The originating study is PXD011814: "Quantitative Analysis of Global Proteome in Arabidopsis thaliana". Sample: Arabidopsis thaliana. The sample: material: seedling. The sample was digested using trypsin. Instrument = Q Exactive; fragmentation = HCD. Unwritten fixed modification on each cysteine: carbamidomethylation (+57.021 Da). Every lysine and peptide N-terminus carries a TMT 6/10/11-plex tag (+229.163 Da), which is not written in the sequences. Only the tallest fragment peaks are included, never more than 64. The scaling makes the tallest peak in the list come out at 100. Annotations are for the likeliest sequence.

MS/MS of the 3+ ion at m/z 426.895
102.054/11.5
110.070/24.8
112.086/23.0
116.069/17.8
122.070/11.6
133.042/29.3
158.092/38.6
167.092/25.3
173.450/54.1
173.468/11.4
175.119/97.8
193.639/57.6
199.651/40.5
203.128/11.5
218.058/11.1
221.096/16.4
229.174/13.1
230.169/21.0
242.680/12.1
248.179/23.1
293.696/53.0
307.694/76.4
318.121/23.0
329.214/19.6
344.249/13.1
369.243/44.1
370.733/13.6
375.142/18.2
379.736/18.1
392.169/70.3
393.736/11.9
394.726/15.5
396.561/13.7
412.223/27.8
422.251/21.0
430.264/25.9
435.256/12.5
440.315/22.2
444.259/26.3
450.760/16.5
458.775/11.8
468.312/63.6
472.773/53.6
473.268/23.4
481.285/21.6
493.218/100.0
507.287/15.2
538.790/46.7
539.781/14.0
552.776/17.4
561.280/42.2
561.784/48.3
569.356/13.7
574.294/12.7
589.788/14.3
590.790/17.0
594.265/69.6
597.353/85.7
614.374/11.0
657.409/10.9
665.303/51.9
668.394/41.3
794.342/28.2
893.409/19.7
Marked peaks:
175.119	y1 +R
392.169	y3 +GC
493.218	y4 +T
594.265	y5 +T
665.303	y6 +A
794.342	y7 +E
893.409	y8 +V
193.639	b1++ +R
614.374	b3 +VE
307.694	b3++
393.736	b5++ +AT
444.259	b6++ +T
472.773	b7++ +G
158.092	y1-NH3
318.121	y2-NH3
375.142	y3-NH3
468.312	b2-NH3
597.353	b3-NH3
668.394	b4-NH3
435.256	b6-H2O++
218.058	internal GC
102.054	E immonium
112.086	R-NH3 immonium
133.042	C(cam) immonium
230.169	cleaved tag
Best match: RVEATTGCR
How sure: highly likely, 90%
Modified residues: only the fixed ones | Monoisotopic mass: 1277.6713 Da | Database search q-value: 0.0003 | Precursor neutral mass: 1277.663 Da